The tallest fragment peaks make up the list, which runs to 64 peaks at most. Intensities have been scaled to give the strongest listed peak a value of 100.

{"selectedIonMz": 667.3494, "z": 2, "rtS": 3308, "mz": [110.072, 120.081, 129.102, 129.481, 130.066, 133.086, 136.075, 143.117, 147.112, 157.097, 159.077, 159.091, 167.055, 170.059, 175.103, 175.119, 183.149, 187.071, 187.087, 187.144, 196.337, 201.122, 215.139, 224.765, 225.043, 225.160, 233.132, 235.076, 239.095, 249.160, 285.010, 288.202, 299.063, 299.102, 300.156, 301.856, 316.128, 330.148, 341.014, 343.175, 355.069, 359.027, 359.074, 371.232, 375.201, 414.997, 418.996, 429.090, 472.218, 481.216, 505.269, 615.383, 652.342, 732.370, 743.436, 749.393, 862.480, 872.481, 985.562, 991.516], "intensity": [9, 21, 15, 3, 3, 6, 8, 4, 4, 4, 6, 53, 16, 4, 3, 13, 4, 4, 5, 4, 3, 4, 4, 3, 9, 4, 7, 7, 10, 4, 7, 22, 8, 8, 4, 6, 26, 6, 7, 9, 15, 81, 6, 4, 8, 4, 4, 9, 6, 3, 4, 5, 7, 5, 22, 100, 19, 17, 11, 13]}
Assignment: GVWELPFGTTAR
Est. probability: 99%
Modified residues: none
Chemical formula: C62H92N16O17
Precursor mass error: +1.2 ppm
Intensity explained: 45%
Order taken from the database: G1-V2, G8-A11
Peak annotations: 120.081 -> immonium F, 129.102 -> a2, 157.097 -> b2, 159.077 -> internal GT, 159.091 -> immonium W, 175.119 -> y1, 316.128 -> internal WE, 343.175 -> b3, 375.201 -> y7^2, 472.218 -> b4, 505.269 -> y5, 652.342 -> y6, 732.370 -> y7-NH3, 749.393 -> y7, 862.480 -> y8, 991.516 -> y9

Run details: Cleavage enzyme: trypsin. Mass spectrometer: Q Exactive. Fragmentation method: HCD.